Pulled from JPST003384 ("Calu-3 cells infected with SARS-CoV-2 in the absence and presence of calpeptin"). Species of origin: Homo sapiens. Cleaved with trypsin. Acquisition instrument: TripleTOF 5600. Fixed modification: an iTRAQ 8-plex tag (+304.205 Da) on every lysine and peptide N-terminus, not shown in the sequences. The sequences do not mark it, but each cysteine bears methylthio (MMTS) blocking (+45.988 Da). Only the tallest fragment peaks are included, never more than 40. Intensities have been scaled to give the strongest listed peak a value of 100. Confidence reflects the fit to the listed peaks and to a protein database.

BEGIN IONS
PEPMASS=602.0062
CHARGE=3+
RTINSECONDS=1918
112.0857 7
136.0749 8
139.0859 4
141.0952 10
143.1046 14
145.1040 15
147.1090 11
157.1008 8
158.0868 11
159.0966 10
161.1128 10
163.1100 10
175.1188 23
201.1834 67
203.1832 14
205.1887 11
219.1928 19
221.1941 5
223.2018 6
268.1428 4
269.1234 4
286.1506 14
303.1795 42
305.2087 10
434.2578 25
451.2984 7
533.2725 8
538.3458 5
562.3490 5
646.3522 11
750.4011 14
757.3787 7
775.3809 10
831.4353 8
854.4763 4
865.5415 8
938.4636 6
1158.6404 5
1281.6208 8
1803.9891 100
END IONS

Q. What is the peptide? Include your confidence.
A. {"EKYEITEQR": "99%"}

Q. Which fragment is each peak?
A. 112.09 [Imm-R-NH3]; 136.07 [Imm-Y]; 175.12 [y1]; 286.15 [y2-NH3]; 303.18 [y2]; 434.26 [b1]; 533.27 [y4]; 646.35 [y5]; 757.38 [y6-H2O]; 775.38 [y6]; 938.46 [y7]; 1158.64 [b4]

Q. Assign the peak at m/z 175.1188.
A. The peak at m/z 175.1188 is y1: the last residue (R), charge 1+.

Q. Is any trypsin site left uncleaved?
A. The chain stayed uncut after K2, which makes 1.